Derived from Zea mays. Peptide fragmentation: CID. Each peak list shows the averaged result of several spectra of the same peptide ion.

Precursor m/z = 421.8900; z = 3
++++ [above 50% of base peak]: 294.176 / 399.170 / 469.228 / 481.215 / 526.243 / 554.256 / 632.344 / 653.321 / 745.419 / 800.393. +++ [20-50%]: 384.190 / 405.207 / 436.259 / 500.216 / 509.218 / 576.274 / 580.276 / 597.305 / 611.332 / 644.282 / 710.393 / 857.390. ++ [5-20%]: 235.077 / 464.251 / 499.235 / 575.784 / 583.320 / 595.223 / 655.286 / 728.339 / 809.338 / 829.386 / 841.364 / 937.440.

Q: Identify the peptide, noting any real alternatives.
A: LVNHFVMEFK (99%)

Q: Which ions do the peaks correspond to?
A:
294.176 y(2)
384.190 y(9)^3
399.170 int. NHF
405.207 y(3)-18
436.259 a(4)
464.251 b(4)
469.228 y(7)^2
526.243 y(8)^2
554.256 y(4)
575.784 y(9)^2
583.320 a(5)
611.332 b(5)
653.321 y(5)
710.393 b(6)
800.393 y(6)
937.440 y(7)